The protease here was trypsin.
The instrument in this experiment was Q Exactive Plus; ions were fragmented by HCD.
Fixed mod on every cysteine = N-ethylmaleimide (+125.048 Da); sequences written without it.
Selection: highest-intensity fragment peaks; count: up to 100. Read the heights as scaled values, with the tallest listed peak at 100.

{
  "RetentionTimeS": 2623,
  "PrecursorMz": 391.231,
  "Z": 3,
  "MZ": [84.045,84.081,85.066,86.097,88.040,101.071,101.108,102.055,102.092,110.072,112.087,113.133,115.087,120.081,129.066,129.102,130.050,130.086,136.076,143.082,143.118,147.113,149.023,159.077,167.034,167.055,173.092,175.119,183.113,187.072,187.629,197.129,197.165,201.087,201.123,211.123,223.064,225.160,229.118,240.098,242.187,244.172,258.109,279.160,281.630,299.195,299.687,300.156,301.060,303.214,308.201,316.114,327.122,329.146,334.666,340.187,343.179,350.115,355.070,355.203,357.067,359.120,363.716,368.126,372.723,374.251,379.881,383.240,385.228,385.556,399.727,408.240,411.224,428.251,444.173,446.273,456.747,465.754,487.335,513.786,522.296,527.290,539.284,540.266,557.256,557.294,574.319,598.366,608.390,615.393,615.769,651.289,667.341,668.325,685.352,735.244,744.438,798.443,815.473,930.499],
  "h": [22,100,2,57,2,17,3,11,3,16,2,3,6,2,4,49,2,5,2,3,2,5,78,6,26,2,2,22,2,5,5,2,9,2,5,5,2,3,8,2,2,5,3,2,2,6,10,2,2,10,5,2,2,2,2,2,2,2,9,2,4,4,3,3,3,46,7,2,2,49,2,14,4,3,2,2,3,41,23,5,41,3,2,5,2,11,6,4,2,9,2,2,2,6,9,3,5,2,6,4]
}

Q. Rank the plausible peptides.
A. {"KLDAEQIAKR": "99%"}

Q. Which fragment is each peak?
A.
84.05 immonium E-H2O
84.08 immonium K-NH3
86.10 immonium L/I
88.04 immonium D
101.07 immonium Q
101.11 a1
102.06 immonium E
112.09 immonium R-NH3
159.08 int DA-CO
173.09 int AE-CO
175.12 y1
187.07 int DA
187.63 y3 2+
201.09 int AE
201.12 int LD-CO
225.16 b2-NH3
229.12 int LD
240.10 int EQ-H2O
242.19 b2
244.17 y4 2+
258.11 int EQ
299.69 y5-NH3 2+
300.16 int LDA
303.21 y2
308.20 y5 2+
316.11 int DAE
329.15 int AEQ
334.67 b6-NH3 2+
340.19 b3-NH3
343.18 b6 2+
363.72 y6-H2O 2+
372.72 y6 2+
374.25 y3
385.23 precursor-H2O 3+
385.56 precursor-NH3 3+
408.24 y7 2+
411.22 b4-NH3
428.25 b4
444.17 int DAEQ
456.75 y8-H2O 2+
465.75 y8 2+
487.34 y4
513.79 y9-NH3 2+
522.30 y9 2+
539.28 b5-H2O
540.27 b5-NH3
557.29 b5
598.37 y5-NH3
615.39 y5
667.34 b6-H2O
668.33 b6-NH3
685.35 b6
744.44 y6
798.44 b7
815.47 y7
930.50 y8

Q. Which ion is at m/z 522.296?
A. Peak at m/z 522.296, assigned y9 2+: the last 9 residues (LDAEQIAKR), charge 2+.

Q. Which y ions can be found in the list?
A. y1, y2, y3, y4, y5, y6, y7, y8 and y9.

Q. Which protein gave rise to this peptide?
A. Eukaryotic translation initiation factor 3 subunit A (eIF3a, Q9VN25), residues 666 to 675.